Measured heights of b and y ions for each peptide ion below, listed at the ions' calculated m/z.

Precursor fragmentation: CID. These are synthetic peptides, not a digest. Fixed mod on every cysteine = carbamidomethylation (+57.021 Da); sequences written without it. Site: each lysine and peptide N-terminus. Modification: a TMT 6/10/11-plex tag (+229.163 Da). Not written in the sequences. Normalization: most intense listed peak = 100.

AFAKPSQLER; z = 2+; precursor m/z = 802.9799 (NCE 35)
301.207(21.0) b1, 304.162(2.0) y2, 417.246(5.0) y3, 448.276(25.0) b2, 519.313(20.0) b3
530.831(3.0) b6^2, 543.827(4.0) y7^2, 545.304(7.0) y4, 579.346(9.0) y8^2, 594.861(19.0) b7^2
632.336(4.0) y5, 651.403(22.0) b8^2, 652.880(28.0) y9^2, 715.924(59.0) b9^2, 729.389(100.0) y6
876.571(76.0) b4, 973.624(2.0) b5, 1060.656(5.0) b6, 1086.647(23.0) y7, 1157.684(28.0) y8
1188.714(6.0) b7, 1301.798(6.0) b8, 1304.752(40.0) y9, 1430.841(47.0) b9

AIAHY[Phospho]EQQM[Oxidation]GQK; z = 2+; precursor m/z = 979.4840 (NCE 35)
301.207(31.0) b1, 376.276(61.0) y1, 414.291(78.0) b2, 485.328(100.0) b3, 497.733(3.0) b6^2
504.334(10.0) y2, 561.356(54.0) y3, 622.387(38.0) b4, 668.794(6.0) y8^2, 699.310(4.0) b9^2
708.391(34.0) y4, 727.820(8.0) b10^2, 737.323(12.0) y9^2, 772.842(22.0) y10^2, 791.850(14.0) b11^2
829.384(26.0) y11^2, 836.450(39.0) y5, 865.417(45.0) b5, 964.508(43.0) y6, 994.460(31.0) b6
1093.551(29.0) y7, 1122.518(41.0) b7, 1250.577(37.0) b8, 1336.581(32.0) y8, 1397.612(29.0) b9
1454.634(11.0) b10, 1473.640(45.0) y9, 1544.677(51.0) y10, 1582.692(30.0) b11, 1657.761(8.0) y11

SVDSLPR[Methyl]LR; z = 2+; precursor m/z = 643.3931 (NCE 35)
288.203(3.0) y2, 317.202(4.0) b1, 378.248(3.0) y6^2, 416.271(5.0) b2, 458.320(1.0) y3
485.296(1.0) y8^2, 499.795(3.0) b7^2, 531.298(100.0) b3, 555.373(8.0) y4, 556.337(24.0) b8^2
618.330(6.0) b4, 668.457(2.0) y5, 731.414(10.0) b5, 755.489(64.0) y6, 870.516(3.0) y7
969.584(1.0) y8, 998.583(3.0) b7, 1111.667(6.0) b8

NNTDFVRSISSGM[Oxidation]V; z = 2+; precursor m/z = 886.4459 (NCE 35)
344.213(31.2) b1, 458.256(6.2) b2, 538.788(9.4) b7^2, 559.304(6.2) b3, 582.304(6.2) b8^2
638.846(6.2) b9^2, 657.822(9.4) y12^2, 674.331(100.0) b4, 682.362(9.4) b10^2, 714.843(6.2) y13^2
725.878(9.4) b11^2, 754.389(25.0) b12^2, 821.399(12.5) b5, 827.906(25.0) b13^2, 852.424(6.2) y8
920.468(12.5) b6, 1076.569(6.2) b7, 1098.561(46.9) y10, 1213.588(3.1) y11, 1276.685(6.2) b9
1428.679(18.8) y13

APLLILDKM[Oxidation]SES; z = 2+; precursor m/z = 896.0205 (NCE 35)
301.207(33.0) b1, 398.260(2.0) b2, 511.344(16.0) b3, 624.428(34.0) b4, 640.852(3.0) y9^2
661.944(24.0) b8^2, 735.462(18.0) b9^2, 737.512(39.0) b5, 745.921(11.0) y11^2, 778.978(13.0) b10^2
826.418(65.0) y5, 843.499(72.0) b11^2, 850.596(30.0) b6, 941.445(22.0) y6, 965.623(100.0) b7
1054.529(36.0) y7, 1167.613(26.0) y8, 1280.697(11.0) y9, 1322.881(3.0) b8, 1393.781(2.0) y10
1490.834(69.0) y11

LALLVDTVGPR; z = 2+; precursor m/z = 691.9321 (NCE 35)
272.172(1.0) y2, 329.193(2.0) y3, 343.254(21.0) b1, 414.291(26.0) b2, 428.262(3.0) y4
485.290(7.0) y9^2, 527.375(30.0) b3, 529.309(100.0) y5, 640.460(28.0) b4, 644.336(9.0) y6
739.528(14.0) b5, 743.405(15.0) y7, 854.555(83.0) b6, 856.489(26.0) y8, 955.603(7.0) b7
969.573(20.0) y9, 1040.610(37.0) y10, 1054.671(3.0) b8, 1111.692(6.0) b9, 1208.745(2.0) b10

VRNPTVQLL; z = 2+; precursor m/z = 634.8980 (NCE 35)
245.186(2.0) y2, 329.239(1.0) b1, 373.245(2.0) y3, 399.245(4.0) b5^2, 448.779(8.0) b6^2
485.340(2.0) b2, 512.809(100.0) b7^2, 569.351(33.0) b8^2, 599.383(6.0) b3, 670.413(3.0) y6
797.483(2.0) b5, 896.552(12.0) b6, 940.557(2.0) y8, 1024.610(12.0) b7

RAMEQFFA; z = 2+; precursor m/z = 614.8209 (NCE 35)
237.123(5.0) y2, 359.199(12.0) b4^2, 384.192(2.0) y3, 386.271(4.0) b1, 423.229(26.0) b5^2
457.308(1.0) b2, 496.763(71.0) b6^2, 512.250(1.0) y4, 570.297(100.0) b7^2, 588.349(6.0) b3
717.392(11.0) b4, 843.371(8.0) y7, 845.450(18.0) b5, 992.518(21.0) b6